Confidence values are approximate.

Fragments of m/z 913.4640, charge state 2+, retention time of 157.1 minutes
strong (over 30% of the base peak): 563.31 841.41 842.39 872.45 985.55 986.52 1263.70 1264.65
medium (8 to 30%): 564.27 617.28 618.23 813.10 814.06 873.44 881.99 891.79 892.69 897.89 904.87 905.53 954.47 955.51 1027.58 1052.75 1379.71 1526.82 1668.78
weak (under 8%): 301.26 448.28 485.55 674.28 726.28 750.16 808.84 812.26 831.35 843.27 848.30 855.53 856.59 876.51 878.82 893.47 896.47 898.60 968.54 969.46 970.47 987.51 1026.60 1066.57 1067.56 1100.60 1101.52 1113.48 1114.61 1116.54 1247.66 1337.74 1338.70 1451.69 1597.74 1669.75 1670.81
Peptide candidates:
  (tmt)-AFDYDLPTGQISNR - 99%
Modified residues: a TMT 6/10/11-plex tag on the N-terminus | Formula: C78[13C]4H125N20[15N]O26 | Calculated mass: 1824.9209 Da | Bonds covered: 9 of 13 | From protein: Regucalcin (Rgn, Q03336) | Position in protein: 177-190 | Protein's organism: Rattus norvegicus | Specificity: one end was not made by the enzyme | Order not shown by the fragments: P7-T8, I11-R14
Explained peaks: 301.26 (b1) | 448.28 (b2) | 563.31 (b3) | 564.27 (b3 13C) | 617.28 (y5) | 674.28 (y6) | 726.28 (b4) | 841.41 (b5) | 855.53 (y8-17) | 872.45 (y8) | 954.47 (b6) | 968.54 (y9-17) | 985.55 (y9) | 1100.60 (y10) | 1263.70 (y11) | 1337.74 (b10)

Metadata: Taxonomy: Rattus norvegicus. Sample details: strain: Han Wistar (RjHan:WI); time: 12 weeks on diet; diet: CDAA and CSAA animals mixed in one TMT plex. Digestion was done with trypsin. The spectra come from Orbitrap Fusion Lumos, and fragmentation was by CID. MS2 resolution: low (0.5 m/z tolerance).